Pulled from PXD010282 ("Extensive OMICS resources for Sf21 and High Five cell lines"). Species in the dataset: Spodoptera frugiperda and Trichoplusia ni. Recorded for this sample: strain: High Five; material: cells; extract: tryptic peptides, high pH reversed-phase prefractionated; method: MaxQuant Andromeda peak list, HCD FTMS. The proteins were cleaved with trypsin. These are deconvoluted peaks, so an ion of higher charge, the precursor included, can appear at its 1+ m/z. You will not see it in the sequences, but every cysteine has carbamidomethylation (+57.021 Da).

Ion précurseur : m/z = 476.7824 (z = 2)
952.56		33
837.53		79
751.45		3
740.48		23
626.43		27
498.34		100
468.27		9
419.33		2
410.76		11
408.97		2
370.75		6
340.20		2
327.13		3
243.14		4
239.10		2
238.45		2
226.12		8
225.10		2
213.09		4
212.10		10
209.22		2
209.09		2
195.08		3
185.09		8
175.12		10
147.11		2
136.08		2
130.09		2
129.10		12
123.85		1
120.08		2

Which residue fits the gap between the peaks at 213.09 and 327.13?
The difference is 114.04, which corresponds to asparagine (N), residue mass 114.04.

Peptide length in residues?
8 residues long.

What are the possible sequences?
DPNKPLIR
Confidence in the match: confident
Alternative assignments: none

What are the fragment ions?
  175.12 y1
  185.09 a2
  195.08 b2-H2O
  212.10 int. PN
  213.09 b2
  243.14 int. NK
  327.13 b3
  340.20 int. PNK
  370.75 y6^2
  410.76 y7-NH3^2
  468.27 p-NH3^2
  498.34 y4
  626.43 y5
  740.48 y6
  837.53 y7
  952.56 p

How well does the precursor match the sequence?
Since the calculated m/z is 476.7824, the error works out to +0.1 ppm.

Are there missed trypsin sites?
Zero missed sites.

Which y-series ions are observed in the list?
y1, y4, y5, y6 and y7.

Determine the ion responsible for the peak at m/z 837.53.
Identity of m/z 837.53: y7 - the last 7 residues (PNKPLIR), charge 1+.